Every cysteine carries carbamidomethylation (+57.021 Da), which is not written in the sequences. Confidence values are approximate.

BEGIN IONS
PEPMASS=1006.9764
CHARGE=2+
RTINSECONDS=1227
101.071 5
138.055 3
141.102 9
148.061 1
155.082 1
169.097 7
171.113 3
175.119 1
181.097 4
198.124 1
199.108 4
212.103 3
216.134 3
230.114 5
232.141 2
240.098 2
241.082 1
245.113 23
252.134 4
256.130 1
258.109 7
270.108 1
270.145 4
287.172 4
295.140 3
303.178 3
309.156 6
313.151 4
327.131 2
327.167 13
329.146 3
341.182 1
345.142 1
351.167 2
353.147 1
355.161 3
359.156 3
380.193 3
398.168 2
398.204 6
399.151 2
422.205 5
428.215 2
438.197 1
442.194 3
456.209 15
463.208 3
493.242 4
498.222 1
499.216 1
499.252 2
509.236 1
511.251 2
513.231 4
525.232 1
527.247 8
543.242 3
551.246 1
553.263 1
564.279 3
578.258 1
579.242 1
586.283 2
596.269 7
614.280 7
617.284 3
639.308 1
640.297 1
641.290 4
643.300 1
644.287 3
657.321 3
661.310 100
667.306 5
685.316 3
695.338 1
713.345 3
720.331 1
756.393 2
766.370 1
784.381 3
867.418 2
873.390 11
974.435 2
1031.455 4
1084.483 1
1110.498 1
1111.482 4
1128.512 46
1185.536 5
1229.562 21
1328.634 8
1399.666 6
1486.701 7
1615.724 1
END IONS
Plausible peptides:
  APTQESAVTPGTPDPTCAGR: 0.99
Modifications: only the fixed ones
Intensity explained: 77%
Bond coverage: 16 of 19
Protein match: Tumor necrosis factor receptor superfamily member 13B (TNFRSF13B, O14836)
Position in protein: 239-258
Organism: Homo sapiens
Matched peaks: {"175.119": "y1", "232.141": "y2", "303.178": "y3", "463.208": "y4", "661.310": "y6", "873.390": "y8", "974.435": "y9", "1031.455": "y10", "1128.512": "y11", "1229.562": "y12", "1328.634": "y13", "1399.666": "y14", "1486.701": "y15", "169.097": "b2", "270.145": "b3", "398.204": "b4", "527.247": "b5", "614.280": "b6", "685.316": "b7", "784.381": "b8", "643.300": "y6-H2O", "644.287": "y6-NH3", "1110.498": "y11-H2O", "1111.482": "y11-NH3", "252.134": "b3-H2O", "380.193": "b4-H2O", "509.236": "b5-H2O", "596.269": "b6-H2O", "667.306": "b7-H2O", "766.370": "b8-H2O", "867.418": "b9-H2O", "141.102": "a2", "499.252": "a5", "586.283": "a6", "657.321": "a7", "756.393": "a8", "155.082": "internal-PG", "171.113": "internal-AV", "181.097": "internal-PT-H2O", "199.108": "internal-PT", "212.103": "internal-TQ-H2O", "230.114": "internal-TQ", "240.098": "internal-QE-H2O", "256.130": "internal-TPG", "258.109": "internal-QE", "309.156": "internal-PTQ-H2O", "327.131": "internal-QES-H2O", "327.167": "internal-PTQ", "345.142": "internal-QES", "359.156": "internal-TQE", "456.209": "internal-PTQE", "543.242": "internal-PTQES", "101.071": "imm. Q"}

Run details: The sample was obtained from Homo sapiens. Conditions of this sample: strain: EBV-transformed B-lymphoblastoid cell line; material: cells; medium: RPMI with 10% fetal calf serum; extract: HLA-DQ bound peptides, anti-DQ affinity purification and acid elution; method: nano-LC C18, Q Exactive data-dependent acquisition, positive mode. Fragmentation | HCD.